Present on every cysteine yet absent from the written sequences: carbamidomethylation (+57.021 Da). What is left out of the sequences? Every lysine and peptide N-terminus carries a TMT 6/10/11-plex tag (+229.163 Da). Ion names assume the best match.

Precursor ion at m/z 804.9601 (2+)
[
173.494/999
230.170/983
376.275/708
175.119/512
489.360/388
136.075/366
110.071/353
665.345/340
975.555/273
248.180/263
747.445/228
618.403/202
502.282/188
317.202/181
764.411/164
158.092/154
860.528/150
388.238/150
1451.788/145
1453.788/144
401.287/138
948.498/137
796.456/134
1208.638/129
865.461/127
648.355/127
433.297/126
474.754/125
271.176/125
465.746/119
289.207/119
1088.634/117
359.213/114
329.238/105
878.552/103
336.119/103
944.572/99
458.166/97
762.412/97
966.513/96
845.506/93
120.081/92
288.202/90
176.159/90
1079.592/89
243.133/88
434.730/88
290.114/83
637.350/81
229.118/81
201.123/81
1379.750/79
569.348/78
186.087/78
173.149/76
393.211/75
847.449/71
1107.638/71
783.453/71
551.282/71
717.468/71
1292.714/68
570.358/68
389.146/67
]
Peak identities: 175.119 y_1 | 288.202 y_2 | 401.287 y_3 | 845.506 y_7 | 944.572 y_8 | 1107.638 y_9 | 1292.714 y_11 | 317.202 b_1 | 388.238 b_2 | 502.282 b_3 | 665.345 b_4 | 764.411 b_5 | 865.461 b_6 | 966.513 b_7 | 1079.592 b_8 | 1208.638 b_9 | 158.092 y_1-17 | 271.176 y_2-17 | 847.449 b_6-18 | 948.498 b_7-18 | 289.207 a_1 | 637.350 a_4 | 136.075 immonium Y | 230.170 intact tag
Sequences that fit: {"SANYVTTLEILR": "confident"}
Modifications: only the fixed ones; Formula: C69[13C]4H122N17[15N]O22; Calculated mass: 1607.9086 Da; Precursor mass error: -1.8 ppm; Explained intensity: 41%; Cleavages seen: 11 of 11; Observed mass: 1607.906 Da; Order not shown by the fragments: none

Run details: Taxon: Sus scrofa domesticus. Experimental condition: strain: Large White; material: myocardial tissue. The protein sample was treated with trypsin for digestion. How were the spectra acquired? On Orbitrap Fusion, using HCD.